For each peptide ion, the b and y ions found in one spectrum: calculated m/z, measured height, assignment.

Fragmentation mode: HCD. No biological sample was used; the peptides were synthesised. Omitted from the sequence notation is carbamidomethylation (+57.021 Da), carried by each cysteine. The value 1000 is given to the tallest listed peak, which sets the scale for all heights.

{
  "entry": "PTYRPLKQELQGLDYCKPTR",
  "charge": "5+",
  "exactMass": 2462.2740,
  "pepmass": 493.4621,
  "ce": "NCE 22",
  "ms2": [
  {"mz": 175.119, "intensity": 27, "assignment": "y1"},
  {"mz": 187.113, "intensity": 20, "assignment": "y3 2+"},
  {"mz": 199.108, "intensity": 29, "assignment": "b2"},
  {"mz": 251.161, "intensity": 10, "assignment": "y4 2+"},
  {"mz": 259.640, "intensity": 29, "assignment": "b4 2+"},
  {"mz": 331.176, "intensity": 18, "assignment": "y5 2+"},
  {"mz": 351.511, "intensity": 10, "assignment": "y8 3+"},
  {"mz": 371.873, "intensity": 20, "assignment": "b9 3+"},
  {"mz": 373.219, "intensity": 243, "assignment": "y3"},
  {"mz": 409.568, "intensity": 250, "assignment": "b10 3+"},
  {"mz": 412.708, "intensity": 328, "assignment": "y6 2+"},
  {"mz": 413.205, "intensity": 158, "assignment": "y10 3+"},
  {"mz": 428.756, "intensity": 12, "assignment": "b7 2+"},
  {"mz": 450.899, "intensity": 27, "assignment": "y11 3+"},
  {"mz": 452.254, "intensity": 103, "assignment": "b11 3+"},
  {"mz": 470.221, "intensity": 94, "assignment": "y7 2+"},
  {"mz": 471.261, "intensity": 10, "assignment": "b12 3+"},
  {"mz": 493.914, "intensity": 1000, "assignment": "y12 3+"},
  {"mz": 501.314, "intensity": 52, "assignment": "y4"},
  {"mz": 508.956, "intensity": 14, "assignment": "b13 3+"},
  {"mz": 518.272, "intensity": 13, "assignment": "b4"},
  {"mz": 526.763, "intensity": 48, "assignment": "y8 2+"},
  {"mz": 547.298, "intensity": 306, "assignment": "b14 3+"},
  {"mz": 555.274, "intensity": 471, "assignment": "y9 2+"},
  {"mz": 557.306, "intensity": 55, "assignment": "b9 2+"},
  {"mz": 601.653, "intensity": 24, "assignment": "b15 3+"},
  {"mz": 613.848, "intensity": 34, "assignment": "b10 2+"},
  {"mz": 619.303, "intensity": 202, "assignment": "y10 2+"},
  {"mz": 649.344, "intensity": 20, "assignment": "y16 3+"},
  {"mz": 661.345, "intensity": 14, "assignment": "y5"},
  {"mz": 675.845, "intensity": 29, "assignment": "y11 2+"},
  {"mz": 677.878, "intensity": 13, "assignment": "b11 2+"},
  {"mz": 820.444, "intensity": 46, "assignment": "b14 2+"},
  {"mz": 901.975, "intensity": 21, "assignment": "b15 2+"}
]
}

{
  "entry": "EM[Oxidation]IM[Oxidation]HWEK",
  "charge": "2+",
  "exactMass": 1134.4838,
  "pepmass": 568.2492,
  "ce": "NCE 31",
  "ms2": [
  {"mz": 147.113, "intensity": 827, "assignment": "y1"},
  {"mz": 276.155, "intensity": 423, "assignment": "y2"},
  {"mz": 277.085, "intensity": 475, "assignment": "b2"},
  {"mz": 373.668, "intensity": 128, "assignment": "y5 2+"},
  {"mz": 390.169, "intensity": 72, "assignment": "b3"},
  {"mz": 430.210, "intensity": 154, "assignment": "y6 2+"},
  {"mz": 462.235, "intensity": 892, "assignment": "y3"},
  {"mz": 503.728, "intensity": 227, "assignment": "y7 2+"},
  {"mz": 537.205, "intensity": 68, "assignment": "b4"},
  {"mz": 599.294, "intensity": 1000, "assignment": "y4"},
  {"mz": 674.264, "intensity": 101, "assignment": "b5"},
  {"mz": 746.329, "intensity": 686, "assignment": "y5"},
  {"mz": 859.413, "intensity": 806, "assignment": "y6"},
  {"mz": 989.386, "intensity": 157, "assignment": "b7"}
]
}

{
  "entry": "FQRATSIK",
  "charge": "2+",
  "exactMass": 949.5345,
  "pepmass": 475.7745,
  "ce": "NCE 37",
  "ms2": [
  {"mz": 147.113, "intensity": 1000, "assignment": "y1"},
  {"mz": 260.197, "intensity": 95, "assignment": "y2"},
  {"mz": 276.134, "intensity": 82, "assignment": "b2"},
  {"mz": 302.664, "intensity": 25, "assignment": "b5 2+"},
  {"mz": 346.180, "intensity": 37, "assignment": "b6 2+"},
  {"mz": 432.235, "intensity": 93, "assignment": "b3"},
  {"mz": 503.272, "intensity": 52, "assignment": "b4"},
  {"mz": 519.314, "intensity": 34, "assignment": "y5"},
  {"mz": 604.320, "intensity": 129, "assignment": "b5"},
  {"mz": 675.415, "intensity": 38, "assignment": "y6"},
  {"mz": 691.352, "intensity": 715, "assignment": "b6"},
  {"mz": 803.473, "intensity": 65, "assignment": "y7"},
  {"mz": 804.436, "intensity": 156, "assignment": "b7"}
]
}

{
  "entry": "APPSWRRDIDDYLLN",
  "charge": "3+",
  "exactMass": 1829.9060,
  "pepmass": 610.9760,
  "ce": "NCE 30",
  "ms2": [
  {"mz": 133.061, "intensity": 680, "assignment": "y1"},
  {"mz": 169.097, "intensity": 26, "assignment": "b2"},
  {"mz": 246.145, "intensity": 149, "assignment": "y2"},
  {"mz": 426.235, "intensity": 4, "assignment": "b7 2+"},
  {"mz": 483.749, "intensity": 40, "assignment": "b8 2+"},
  {"mz": 540.291, "intensity": 4, "assignment": "b9 2+"},
  {"mz": 597.804, "intensity": 123, "assignment": "b10 2+"},
  {"mz": 655.318, "intensity": 499, "assignment": "b11 2+"},
  {"mz": 695.362, "intensity": 3, "assignment": "b6"},
  {"mz": 736.849, "intensity": 504, "assignment": "b12 2+"},
  {"mz": 793.392, "intensity": 1000, "assignment": "b13 2+"},
  {"mz": 831.915, "intensity": 68, "assignment": "y13 2+"},
  {"mz": 849.934, "intensity": 667, "assignment": "b14 2+"}
]
}

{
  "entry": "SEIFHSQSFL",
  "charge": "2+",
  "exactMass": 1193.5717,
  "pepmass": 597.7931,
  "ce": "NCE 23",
  "ms2": [
  {"mz": 132.102, "intensity": 472, "assignment": "y1"},
  {"mz": 217.082, "intensity": 422, "assignment": "b2"},
  {"mz": 279.170, "intensity": 416, "assignment": "y2"},
  {"mz": 330.166, "intensity": 140, "assignment": "b3"},
  {"mz": 366.202, "intensity": 106, "assignment": "y3"},
  {"mz": 415.196, "intensity": 34, "assignment": "b7 2+"},
  {"mz": 458.712, "intensity": 219, "assignment": "b8 2+"},
  {"mz": 489.756, "intensity": 97, "assignment": "y8 2+"},
  {"mz": 532.246, "intensity": 282, "assignment": "b9 2+"},
  {"mz": 581.293, "intensity": 39, "assignment": "y5"},
  {"mz": 614.293, "intensity": 110, "assignment": "b5"},
  {"mz": 701.325, "intensity": 45, "assignment": "b6"},
  {"mz": 718.352, "intensity": 102, "assignment": "y6"},
  {"mz": 829.384, "intensity": 327, "assignment": "b7"},
  {"mz": 865.420, "intensity": 255, "assignment": "y7"},
  {"mz": 916.416, "intensity": 1000, "assignment": "b8"},
  {"mz": 978.504, "intensity": 424, "assignment": "y8"},
  {"mz": 1063.484, "intensity": 535, "assignment": "b9"}
]
}

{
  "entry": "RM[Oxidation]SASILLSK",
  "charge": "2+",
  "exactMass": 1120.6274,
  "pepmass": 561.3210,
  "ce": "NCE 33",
  "ms2": [
  {"mz": 147.113, "intensity": 550, "assignment": "y1"},
  {"mz": 234.145, "intensity": 1000, "assignment": "y2"},
  {"mz": 331.668, "intensity": 36, "assignment": "b6 2+"},
  {"mz": 347.229, "intensity": 309, "assignment": "y3"},
  {"mz": 388.210, "intensity": 96, "assignment": "b7 2+"},
  {"mz": 444.752, "intensity": 13, "assignment": "b8 2+"},
  {"mz": 460.313, "intensity": 94, "assignment": "y4"},
  {"mz": 488.268, "intensity": 30, "assignment": "b9 2+"},
  {"mz": 549.245, "intensity": 176, "assignment": "b5"},
  {"mz": 662.329, "intensity": 773, "assignment": "b6"},
  {"mz": 731.466, "intensity": 22, "assignment": "y7"},
  {"mz": 775.413, "intensity": 879, "assignment": "b7"},
  {"mz": 888.497, "intensity": 377, "assignment": "b8"},
  {"mz": 975.529, "intensity": 159, "assignment": "b9"}
]
}

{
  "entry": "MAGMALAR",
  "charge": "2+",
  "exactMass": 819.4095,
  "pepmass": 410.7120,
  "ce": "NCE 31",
  "ms2": [
  {"mz": 175.119, "intensity": 206, "assignment": "y1"},
  {"mz": 203.085, "intensity": 210, "assignment": "b2"},
  {"mz": 246.156, "intensity": 52, "assignment": "y2"},
  {"mz": 260.106, "intensity": 253, "assignment": "b3"},
  {"mz": 281.163, "intensity": 8, "assignment": "y5 2+"},
  {"mz": 345.192, "intensity": 15, "assignment": "y7 2+"},
  {"mz": 359.240, "intensity": 77, "assignment": "y3"},
  {"mz": 430.277, "intensity": 282, "assignment": "y4"},
  {"mz": 561.318, "intensity": 98, "assignment": "y5"},
  {"mz": 618.339, "intensity": 1000, "assignment": "y6"},
  {"mz": 689.376, "intensity": 697, "assignment": "y7"}
]
}